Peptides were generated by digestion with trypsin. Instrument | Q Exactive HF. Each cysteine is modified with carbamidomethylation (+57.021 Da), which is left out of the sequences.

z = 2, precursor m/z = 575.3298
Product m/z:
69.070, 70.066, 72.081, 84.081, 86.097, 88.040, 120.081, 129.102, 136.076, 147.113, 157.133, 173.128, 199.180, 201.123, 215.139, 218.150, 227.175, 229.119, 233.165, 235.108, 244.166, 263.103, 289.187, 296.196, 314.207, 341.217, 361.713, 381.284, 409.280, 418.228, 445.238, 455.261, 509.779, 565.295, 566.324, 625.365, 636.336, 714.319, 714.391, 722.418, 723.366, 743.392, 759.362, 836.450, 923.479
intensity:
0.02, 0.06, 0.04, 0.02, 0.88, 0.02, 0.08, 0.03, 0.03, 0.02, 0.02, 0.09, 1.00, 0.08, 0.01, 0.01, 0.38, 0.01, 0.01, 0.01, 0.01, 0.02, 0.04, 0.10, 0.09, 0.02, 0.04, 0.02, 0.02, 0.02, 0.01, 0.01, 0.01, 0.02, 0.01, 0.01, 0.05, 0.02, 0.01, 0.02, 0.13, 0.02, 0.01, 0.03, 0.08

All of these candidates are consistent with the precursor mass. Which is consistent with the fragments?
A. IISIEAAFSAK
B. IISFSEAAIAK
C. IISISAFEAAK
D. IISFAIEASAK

C fits best. Per candidate, the matched b and y ions number 7 for A, 6 for B, 11 for C and 6 for D.

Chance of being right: 0.99
Ions assigned: imm(K-17) = 84.081, imm(L/I) = 86.097, imm(F) = 120.081, y1-18 = 129.102, y1 = 147.113, a2 = 199.180, y2-17 = 201.123, y2 = 218.150, b2 = 227.175, y3 = 289.187, b3-18 = 296.196, b3 = 314.207, b4-18 = 409.280, y4 = 418.228, y10-18(2+) = 509.779, y5 = 565.295, prec-18(2+) = 566.324, y6 = 636.336, y7 = 723.366, y8 = 836.450, y9 = 923.479
Probably co-isolated: KGSLLEDFDPAVNPPK/3 at m/z 576.31, with y2 = 244.166, y3 = 341.217, y4 = 455.261, y6 = 625.365, y7 = 722.418, b7 = 743.392